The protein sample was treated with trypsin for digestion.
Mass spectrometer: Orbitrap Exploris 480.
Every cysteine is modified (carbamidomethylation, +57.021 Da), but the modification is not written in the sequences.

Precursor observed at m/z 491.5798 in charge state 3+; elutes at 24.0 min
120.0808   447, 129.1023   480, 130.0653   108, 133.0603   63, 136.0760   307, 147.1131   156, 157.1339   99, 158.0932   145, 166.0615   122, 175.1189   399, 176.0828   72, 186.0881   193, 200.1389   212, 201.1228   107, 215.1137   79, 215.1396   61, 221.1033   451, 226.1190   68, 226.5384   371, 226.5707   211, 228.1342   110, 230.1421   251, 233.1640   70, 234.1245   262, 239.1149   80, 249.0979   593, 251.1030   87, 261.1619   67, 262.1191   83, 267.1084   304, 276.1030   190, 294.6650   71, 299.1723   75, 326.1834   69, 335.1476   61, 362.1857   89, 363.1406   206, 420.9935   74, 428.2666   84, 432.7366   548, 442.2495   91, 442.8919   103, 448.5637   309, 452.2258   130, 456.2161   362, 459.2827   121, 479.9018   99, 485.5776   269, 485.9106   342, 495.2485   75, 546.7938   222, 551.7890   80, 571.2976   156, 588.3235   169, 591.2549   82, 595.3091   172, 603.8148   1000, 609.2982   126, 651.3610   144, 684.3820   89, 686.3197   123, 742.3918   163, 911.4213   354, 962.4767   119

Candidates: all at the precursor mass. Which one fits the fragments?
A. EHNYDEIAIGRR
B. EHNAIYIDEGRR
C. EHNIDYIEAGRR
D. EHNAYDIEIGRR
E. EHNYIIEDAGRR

EHNIDYIEAGRR, candidate C. How many b and y ions does each candidate match? 4 for A, 4 for B, 9 for C, 4 for D and 6 for E.

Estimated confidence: 0.99
Peak annotations: y1 (175.1189), y4 (459.2827), y4++ (230.1421), y5 (588.3235), y5++ (294.6650), y7++ (432.7366), y9++ (546.7938), y10++ (603.8148), y11+++ (448.5637), b2 (267.1084), y1-NH3 (158.0932), y4-NH3 (442.2495), y5-NH3 (571.2976), y6-NH3 (684.3820), y8-NH3 (962.4767), y10-NH3++ (595.3091), b2-H2O (249.0979), b3-H2O (363.1406), b5-H2O (591.2549), a2 (239.1149), p-H2O+++ (485.5776), p-NH3+++ (485.9106), NI-CO internal (200.1389), NI internal (228.1342), imm Y (136.0760)